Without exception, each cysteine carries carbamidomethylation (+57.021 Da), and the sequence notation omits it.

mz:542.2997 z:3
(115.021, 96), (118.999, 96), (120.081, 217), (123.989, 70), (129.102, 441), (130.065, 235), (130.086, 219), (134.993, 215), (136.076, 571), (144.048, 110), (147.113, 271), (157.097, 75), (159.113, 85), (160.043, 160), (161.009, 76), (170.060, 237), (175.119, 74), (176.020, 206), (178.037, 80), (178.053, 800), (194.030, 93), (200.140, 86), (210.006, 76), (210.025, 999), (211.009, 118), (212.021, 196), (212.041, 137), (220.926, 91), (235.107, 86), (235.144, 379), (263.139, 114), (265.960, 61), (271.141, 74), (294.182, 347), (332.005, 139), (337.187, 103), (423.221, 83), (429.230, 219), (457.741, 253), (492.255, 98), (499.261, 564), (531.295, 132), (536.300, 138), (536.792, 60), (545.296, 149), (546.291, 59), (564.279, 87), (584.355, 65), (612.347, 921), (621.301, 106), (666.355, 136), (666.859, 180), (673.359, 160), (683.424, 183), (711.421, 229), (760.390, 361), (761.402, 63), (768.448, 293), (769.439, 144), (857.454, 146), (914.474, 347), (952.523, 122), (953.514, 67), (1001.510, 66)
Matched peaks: 147.113 -> y1 +K, 294.182 -> y2 +F, 423.221 -> y3 +E, 536.300 -> y4 +I, 673.359 -> y5 +H, 337.187 -> y5^2, 760.390 -> y6 +S, 857.454 -> y7 +P, 429.230 -> y7^2, 914.474 -> y8 +G, 457.741 -> y8^2, 499.261 -> b4, 612.347 -> b5 +L, 711.421 -> b6 +V, 768.448 -> b7 +G, 952.523 -> b9 +PS, 545.296 -> b10^2 +H, 666.355 -> b12^2 +IE, 129.102 -> y1-H2O, 130.086 -> y1-NH3, 584.355 -> a5, 683.424 -> a6, 157.097 -> int VG, 564.279 -> int PSHIE, 120.081 -> imm(F), 666.859 -> b12^2 isotope
Top hit: NRVELVGPSHIEFK
ID confidence: 99%
Other possibilities: none close
Precursor mass error: +2.4 ppm
Share of listed intensity explained: 49%
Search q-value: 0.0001
Neutral mass: 1623.877 Da

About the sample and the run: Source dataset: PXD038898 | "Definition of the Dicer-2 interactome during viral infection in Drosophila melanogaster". organism=Drosophila melanogaster. The study maps in vivo protein partners of Dicer-2 in adult fruit flies by anti-GFP immunoprecipitation and mass spectrometry. Dicer-2 null flies complemented with wild-type, helicase-mutant or RNase III-mutant GFP::Dicer-2 were compared with control lines (wild-type and GFP-expressing) after mock (TRIS) or Drosophila C virus injection, in triplicate. Conditions of this sample: material: whole adult flies; extract: anti-GFP immunoprecipitate. Protein digestion was performed with trypsin. Spectra from Q Exactive.